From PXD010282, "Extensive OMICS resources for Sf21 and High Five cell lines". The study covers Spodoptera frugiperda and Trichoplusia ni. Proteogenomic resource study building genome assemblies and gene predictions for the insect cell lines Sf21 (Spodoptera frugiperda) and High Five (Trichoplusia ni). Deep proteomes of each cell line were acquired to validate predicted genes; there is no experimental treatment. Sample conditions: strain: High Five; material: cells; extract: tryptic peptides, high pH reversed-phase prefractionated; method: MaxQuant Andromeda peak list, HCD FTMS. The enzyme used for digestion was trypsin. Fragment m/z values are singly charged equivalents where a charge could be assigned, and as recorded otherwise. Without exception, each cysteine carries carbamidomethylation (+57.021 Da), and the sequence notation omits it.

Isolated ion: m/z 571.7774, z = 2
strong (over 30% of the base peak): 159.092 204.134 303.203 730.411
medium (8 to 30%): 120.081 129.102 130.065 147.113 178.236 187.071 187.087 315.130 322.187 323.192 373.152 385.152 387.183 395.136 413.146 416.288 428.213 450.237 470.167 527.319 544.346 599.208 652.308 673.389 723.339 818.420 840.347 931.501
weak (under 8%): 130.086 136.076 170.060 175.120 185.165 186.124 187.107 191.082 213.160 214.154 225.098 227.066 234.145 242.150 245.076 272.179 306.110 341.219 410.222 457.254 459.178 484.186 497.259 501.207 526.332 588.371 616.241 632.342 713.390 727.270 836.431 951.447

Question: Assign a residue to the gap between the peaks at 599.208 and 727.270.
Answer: The interval measures 128.062 and matches glutamine (Q), residue mass 128.059.

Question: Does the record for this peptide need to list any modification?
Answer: Yes, modified as follows: cyclisation to pyroglutamate on the N-terminus.

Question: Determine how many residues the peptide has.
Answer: Peptide length = 10 residues.

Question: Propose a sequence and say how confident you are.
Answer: [Gln->pyro-Glu]-QDWGEQLVGK (secure)

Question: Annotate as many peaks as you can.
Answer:
129.10,y1-H2O
130.09,y1-NH3
147.11,y1
159.09,W immonium
185.17,int LV-CO
186.12,y2-H2O
187.07,int GE
187.11,y2-NH3
204.13,y2
213.16,int LV
214.15,int QL-CO
227.07,b2
242.15,int QL
303.20,y3
315.13,int GEQ
341.22,int QLV
373.15,int WGE
385.15,a3
395.14,b3-H2O
413.15,b3
416.29,y4
428.21,int GEQL
450.24,y8-NH3++
470.17,b4
501.21,int WGEQ
527.32,y5-NH3
544.35,y5
599.21,b5
673.39,y6
713.39,y7-NH3
727.27,b6
730.41,y7
840.35,b7

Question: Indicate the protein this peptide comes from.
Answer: acylaminoacyl-peptidase (SFRICE_008202, A0A2H1VYT8, Spodoptera frugiperda), residues 191 to 200 (shared; other genes: 2).

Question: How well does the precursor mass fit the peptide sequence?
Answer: With a calculated m/z of 571.7775, the error comes to -0.1 ppm.

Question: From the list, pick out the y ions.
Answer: y1, y2, y3, y4, y5, y6 and y7.

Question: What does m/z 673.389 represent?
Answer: The ion observed at m/z 673.389 is y6. It represents the last 6 residues (EQLVGK), charge 1+.